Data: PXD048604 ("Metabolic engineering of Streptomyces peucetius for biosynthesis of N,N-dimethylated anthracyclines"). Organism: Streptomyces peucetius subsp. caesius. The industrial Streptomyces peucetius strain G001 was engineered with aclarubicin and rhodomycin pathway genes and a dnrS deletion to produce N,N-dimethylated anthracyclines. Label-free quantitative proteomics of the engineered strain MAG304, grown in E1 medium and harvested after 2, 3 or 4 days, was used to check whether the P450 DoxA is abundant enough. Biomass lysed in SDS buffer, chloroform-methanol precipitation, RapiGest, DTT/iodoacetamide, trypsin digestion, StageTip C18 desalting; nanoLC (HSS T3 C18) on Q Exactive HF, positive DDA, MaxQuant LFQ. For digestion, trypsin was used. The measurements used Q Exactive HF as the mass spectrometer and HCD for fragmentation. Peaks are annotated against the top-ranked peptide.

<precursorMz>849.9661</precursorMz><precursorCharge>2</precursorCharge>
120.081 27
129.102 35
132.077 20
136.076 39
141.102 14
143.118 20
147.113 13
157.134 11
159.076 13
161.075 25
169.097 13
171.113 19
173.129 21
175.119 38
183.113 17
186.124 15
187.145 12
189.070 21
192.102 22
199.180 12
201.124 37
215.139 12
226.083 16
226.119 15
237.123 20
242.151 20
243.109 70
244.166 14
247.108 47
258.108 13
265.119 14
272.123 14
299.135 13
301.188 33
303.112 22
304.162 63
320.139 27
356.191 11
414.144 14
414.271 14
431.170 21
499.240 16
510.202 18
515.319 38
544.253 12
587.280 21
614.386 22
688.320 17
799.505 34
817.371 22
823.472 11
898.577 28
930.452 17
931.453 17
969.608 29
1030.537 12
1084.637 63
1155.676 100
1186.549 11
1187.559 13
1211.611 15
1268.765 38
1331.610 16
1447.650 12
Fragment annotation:
147.113,y1
244.166,y2
301.188,y3
414.271,y4
515.319,y5
614.386,y6
799.505,y7
898.577,y8
969.608,y9
1084.637,y10
1155.676,y11
1268.765,y12
189.070,b2
303.112,b3
431.170,b4
544.253,b5
129.102,y1-H2O
414.144,b4-NH3
161.075,a2
258.108,int ADA
356.191,int NQL
Candidate: GMNQLADAVK[Carbamidomethyl]VTLGPK
ID confidence: 0.90
Formula: C73H127N21O23S | Monoisotopic mass: 1697.9134 Da | Error: +2.5 ppm | Intensity explained: 40% | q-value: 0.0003 | Species: Streptomyces peucetius | Measured neutral mass: 1697.918 Da | Order not shown by the fragments: G1-M2